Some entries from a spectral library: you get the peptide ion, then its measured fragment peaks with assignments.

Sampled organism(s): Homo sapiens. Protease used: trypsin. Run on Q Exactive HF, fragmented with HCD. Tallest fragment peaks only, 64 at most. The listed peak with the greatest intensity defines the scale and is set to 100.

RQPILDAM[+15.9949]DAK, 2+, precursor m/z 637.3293
120.08|26
129.10|36 y1-H2O
130.09|14 y1-NH3
131.08|95
136.08|58
145.06|6
147.11|38 y1
157.11|11
158.09|14
159.08|97
169.06|6
175.12|47
193.10|8
201.09|12
218.15|53 y2
228.13|15
239.11|8
245.12|11
247.11|10
250.12|9
260.12|8
262.14|8
265.12|17
270.11|8
275.10|9
285.17|9 b2
288.12|50
291.14|8
302.14|16
333.18|13 y3
348.17|6
349.18|19
409.21|7
477.24|18
487.25|8 y5-CH4SO
495.30|11 b4
523.25|11
551.25|11 y5
569.83|7
590.33|17
596.82|17
602.27|19
605.28|7
605.33|100 precursor-CH4SO 2+
608.38|12 b5
619.29|27
620.28|29
633.33|14
677.36|28
723.41|41 b6
764.39|36
794.45|15 b7
803.41|8
804.40|9
821.41|100
966.45|8
984.47|47
985.48|65
992.52|44 b9-CH4SO
1056.51|19 b9
1063.55|9 b10-CH4SO
1088.54|9
1114.53|21
1128.55|7
Confidence: secure

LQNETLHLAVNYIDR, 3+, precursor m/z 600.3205
120.08|66
129.10|19
130.09|21
131.12|69
136.08|99 imm. Y
143.12|17
147.11|20
163.11|54
171.11|24
171.15|45
173.13|21
175.12|90 y1
185.17|20
187.14|16
199.14|19
199.18|68
200.14|18
201.12|19
207.11|64
216.10|19
223.15|15
225.12|39 b2-NH3
227.18|59
239.11|100
242.15|33 b2
244.09|27
249.12|24
251.15|26
277.12|35
282.18|30
300.19|17
314.15|18
327.13|17 internal NET-H2O
339.20|19
345.14|22 internal NET
353.17|18
353.22|16
371.23|64
427.20|21
452.29|24
550.80|49 y9 2+
551.33|66
560.30|21
566.29|23 y4
582.28|16
679.34|42
680.34|67 y5
708.36|22
745.40|19
779.40|83 y6
808.47|17
809.48|24
819.40|17 b7-NH3
835.42|15
850.44|79 y7
856.46|23
858.44|23
859.45|51
963.52|98 y8
971.53|25
972.53|62
997.52|17
1000.46|23
1100.58|58 y9
Confidence: secure

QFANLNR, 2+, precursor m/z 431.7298
120.08|37 imm. F
129.07|4
129.10|9
130.09|5
136.08|21
141.07|6
143.12|5
147.11|8
156.08|4
157.06|4
158.09|8 y1-NH3
173.13|13
175.12|44 y1
185.16|10
186.09|10 internal AN
187.11|4
201.12|4
203.12|4
208.95|26
210.95|16
229.13|14
230.13|51
231.11|58
234.14|3
239.11|10
245.01|5
248.14|16 a2
258.12|14 b2-H2O
259.05|12
259.11|8 b2-NH3
272.14|14 y2-NH3
277.06|7
289.16|21 y2
329.16|5 b3-H2O
330.14|6 b3-NH3
343.02|5
344.98|4
360.03|4
361.03|15
367.13|5
385.22|5 y3-NH3
386.22|4
402.25|26 y3
412.23|4
413.14|5
414.21|6
422.72|47 precursor-H2O 2+
443.20|7 b4-H2O
499.26|15 y4-NH3
499.30|4
516.29|38 y4
527.26|10
553.27|4
570.30|15 y5-NH3
587.33|100 y5
598.30|7
646.37|4
649.35|9
656.35|6
662.36|5
674.36|12
734.39|19 y6
745.44|5
749.40|5
Confidence: secure

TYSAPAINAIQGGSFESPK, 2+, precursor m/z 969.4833
131.37|22
136.08|41 imm. Y
147.11|33 y1
161.50|24
169.10|51 internal AP
203.10|25
208.76|26
212.81|22
221.10|34
237.12|96 a2
239.11|100
265.12|55 b2
334.14|57 b3-H2O
336.74|29
352.15|26 b3
377.19|32
386.17|45
420.81|27
467.26|31 internal PAINA
497.21|28
498.21|36
562.46|24
664.34|28
808.38|77 y8
829.03|32
920.41|31
936.44|38 y9
963.72|27
1000.53|46
1049.53|66 y10
1120.57|34 y11
1234.61|75 y12
1347.69|37 y13
1498.78|25
1515.79|93 y15
Confidence: secure